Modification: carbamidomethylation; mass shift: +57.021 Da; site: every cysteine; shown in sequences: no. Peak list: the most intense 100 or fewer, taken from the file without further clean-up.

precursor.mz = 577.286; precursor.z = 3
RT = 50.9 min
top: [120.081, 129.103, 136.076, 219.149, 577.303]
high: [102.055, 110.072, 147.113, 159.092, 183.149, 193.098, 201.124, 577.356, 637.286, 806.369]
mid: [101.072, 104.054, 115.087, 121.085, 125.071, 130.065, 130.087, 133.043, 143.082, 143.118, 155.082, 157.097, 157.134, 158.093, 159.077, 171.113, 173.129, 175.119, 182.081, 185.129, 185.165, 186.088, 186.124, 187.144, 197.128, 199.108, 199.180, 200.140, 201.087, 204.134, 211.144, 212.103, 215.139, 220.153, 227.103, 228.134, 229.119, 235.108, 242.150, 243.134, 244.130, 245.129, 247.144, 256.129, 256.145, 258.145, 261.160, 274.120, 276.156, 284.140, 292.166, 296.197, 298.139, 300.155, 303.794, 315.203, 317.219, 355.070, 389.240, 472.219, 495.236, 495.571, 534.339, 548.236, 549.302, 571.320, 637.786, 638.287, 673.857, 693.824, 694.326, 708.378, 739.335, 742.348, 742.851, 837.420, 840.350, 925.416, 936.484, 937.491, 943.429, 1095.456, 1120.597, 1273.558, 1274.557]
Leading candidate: FVPISGWHGDNMLEK
Posterior probability: 0.99
Elemental formula: C79H116N20O22S | Intensity explained: 43% | Cleavages seen: 8 of 14 | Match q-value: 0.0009 | Peptide ends: one end was not made by the enzyme | Order not fixed by the main ion series: F1-V2, S5-W7, G9-M12
Fragment assignments: 120.081 (imm F), 129.103 (y1-H2O), 219.149 (a2), 147.113 (y1), 110.072 (imm H), 637.286 (y11++), 159.092 (imm W), 102.055 (imm E), 806.369 (y7), 637.786 (y11++ isotope), 130.087 (y1-NH3), 742.348 (y13++), 104.054 (imm M), 258.145 (y2-H2O), 472.219 (y8++), 121.085 (imm F isotope), 247.144 (b2), 742.851 (y13++ isotope), 495.571 (y13+++ isotope), 693.824 (y12++), 694.326 (y12++ isotope), 925.416 (y8-H2O), 220.153 (a2 isotope), 943.429 (y8), 495.236 (y13+++), 276.156 (y2), 1273.558 (y11), 638.287 (y11++ 2nd isotope), 389.240 (y3), 1274.557 (y11 isotope)

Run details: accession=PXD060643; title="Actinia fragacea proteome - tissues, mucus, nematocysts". The sample was prepared from Actinia fragacea. Experimental condition: extract: SDT buffer protein extract, trypsin digest. Proteins were proteolysed with trypsin. The measurements used Q Exactive HF as the mass spectrometer and HCD for fragmentation.